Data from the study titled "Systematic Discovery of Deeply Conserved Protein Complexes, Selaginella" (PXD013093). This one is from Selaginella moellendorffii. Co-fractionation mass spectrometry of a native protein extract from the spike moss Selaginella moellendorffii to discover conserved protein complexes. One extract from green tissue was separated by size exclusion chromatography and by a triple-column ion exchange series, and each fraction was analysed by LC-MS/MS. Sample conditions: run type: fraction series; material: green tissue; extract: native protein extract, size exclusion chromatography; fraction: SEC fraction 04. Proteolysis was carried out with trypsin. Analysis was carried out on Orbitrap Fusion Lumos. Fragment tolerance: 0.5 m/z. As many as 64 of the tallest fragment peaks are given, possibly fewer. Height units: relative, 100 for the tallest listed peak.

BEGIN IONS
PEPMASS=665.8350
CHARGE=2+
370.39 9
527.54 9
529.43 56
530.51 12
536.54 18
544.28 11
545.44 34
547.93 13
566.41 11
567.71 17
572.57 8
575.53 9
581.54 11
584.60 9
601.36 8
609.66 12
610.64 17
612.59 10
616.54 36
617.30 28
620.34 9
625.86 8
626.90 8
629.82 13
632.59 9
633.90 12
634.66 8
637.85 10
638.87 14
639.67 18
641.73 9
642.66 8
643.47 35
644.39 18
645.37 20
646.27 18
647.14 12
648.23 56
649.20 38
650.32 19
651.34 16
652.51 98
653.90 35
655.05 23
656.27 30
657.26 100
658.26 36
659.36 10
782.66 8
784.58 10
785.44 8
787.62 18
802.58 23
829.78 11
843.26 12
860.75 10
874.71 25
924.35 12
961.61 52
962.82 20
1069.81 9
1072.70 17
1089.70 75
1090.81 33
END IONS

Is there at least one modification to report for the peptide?
No.

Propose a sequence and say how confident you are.
1. LQQSSEEPVASR (confidence 99%)

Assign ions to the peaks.
y5 529.43; y7 787.62; y8 874.71; y9 961.61; y10 1089.70; y10 2+ 545.44; y11 2+ 609.66; b3 370.39; b5 544.28; b7 802.58; b10 1069.81; b5-NH3 527.54; b7-H2O 784.58; precursor-H2O 2+ 657.26; y5 iso1 530.51; y10 iso1 1090.81

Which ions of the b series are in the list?
b3, b5, b7 and b10.